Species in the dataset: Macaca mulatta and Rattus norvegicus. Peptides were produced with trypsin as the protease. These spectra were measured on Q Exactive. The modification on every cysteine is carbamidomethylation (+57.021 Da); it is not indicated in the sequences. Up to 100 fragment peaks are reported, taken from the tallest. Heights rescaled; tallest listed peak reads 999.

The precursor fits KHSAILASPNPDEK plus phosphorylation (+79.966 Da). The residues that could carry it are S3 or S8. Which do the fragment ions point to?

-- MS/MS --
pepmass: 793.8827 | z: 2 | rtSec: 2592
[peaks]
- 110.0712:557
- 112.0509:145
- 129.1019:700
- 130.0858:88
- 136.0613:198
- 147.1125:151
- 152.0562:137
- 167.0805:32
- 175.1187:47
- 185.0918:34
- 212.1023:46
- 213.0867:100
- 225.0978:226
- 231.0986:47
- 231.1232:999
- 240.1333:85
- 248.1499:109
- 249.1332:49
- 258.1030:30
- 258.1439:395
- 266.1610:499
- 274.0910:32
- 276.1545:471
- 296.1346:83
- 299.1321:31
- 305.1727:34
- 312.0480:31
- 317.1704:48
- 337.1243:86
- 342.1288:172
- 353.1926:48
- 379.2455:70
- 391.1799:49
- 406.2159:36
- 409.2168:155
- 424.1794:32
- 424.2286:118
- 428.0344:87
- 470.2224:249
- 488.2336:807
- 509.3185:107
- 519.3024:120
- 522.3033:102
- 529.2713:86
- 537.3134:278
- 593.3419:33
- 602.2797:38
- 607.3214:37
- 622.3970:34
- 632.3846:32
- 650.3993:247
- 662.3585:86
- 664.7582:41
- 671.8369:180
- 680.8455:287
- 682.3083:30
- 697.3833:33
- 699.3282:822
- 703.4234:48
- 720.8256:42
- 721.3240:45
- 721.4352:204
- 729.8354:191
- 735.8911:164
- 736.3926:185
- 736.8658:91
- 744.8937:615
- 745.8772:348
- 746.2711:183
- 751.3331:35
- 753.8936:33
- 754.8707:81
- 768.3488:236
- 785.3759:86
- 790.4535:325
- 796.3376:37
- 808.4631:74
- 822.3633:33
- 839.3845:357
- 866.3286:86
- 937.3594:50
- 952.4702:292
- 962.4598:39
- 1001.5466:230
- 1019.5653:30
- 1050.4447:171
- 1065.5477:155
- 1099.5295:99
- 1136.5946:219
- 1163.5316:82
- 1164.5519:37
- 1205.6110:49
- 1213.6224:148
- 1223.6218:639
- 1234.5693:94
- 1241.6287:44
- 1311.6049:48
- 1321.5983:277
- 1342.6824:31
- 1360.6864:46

S8 accounts for b5 at 537.3134, b6 at 650.3993 and b7 at 721.4352, which S3 cannot do. The modification is placed on S8, which gives KHSAILAS[+79.9663]PNPDEK.

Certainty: 0.99
Annotated peaks:
110.0712	immonium H
129.1019	y1-18
130.0858	y1-17
147.1125	y1
185.0918	int(PD-28)
212.1023	int(PN)
213.0867	int(PD)
225.0978	int(HS)
248.1499	b2-18
249.1332	b2-17
258.1439	y2-18
266.1610	b2
276.1545	y2
296.1346	int(HSA)
342.1288	int(PDE)
353.1926	b3
391.1799	y3
406.2159	b4-18
409.2168	int(HSAI)
424.1794	int(PNPD)
424.2286	b4
470.2224	y4-18
488.2336	y4
509.3185	a5
519.3024	b5-18
537.3134	b5
602.2797	y5
607.3214	b12-98^2+
632.3846	b6-18
650.3993	b6
671.8369	b13-98^2+
680.8455	y13-98^2+
682.3083	y6-17
699.3282	y6
703.4234	b7-18
720.8256	b13^2+
721.3240	y13-17^2+
721.4352	b7
729.8354	y13^2+
744.8937	prec-98^2+
768.3488	y7-98
785.3759	prec-17^2+
790.4535	b8-98
839.3845	y8-98
866.3286	y7
937.3594	y8
952.4702	y9-98
1001.5466	b10-98
1050.4447	y9
1065.5477	y10-98
1099.5295	b10
1136.5946	y11-98
1163.5316	y10
1213.6224	b12-98
1223.6218	y12-98
1234.5693	y11
1311.6049	b12
1321.5983	y12
1342.6824	b13-98
1360.6864	y13-98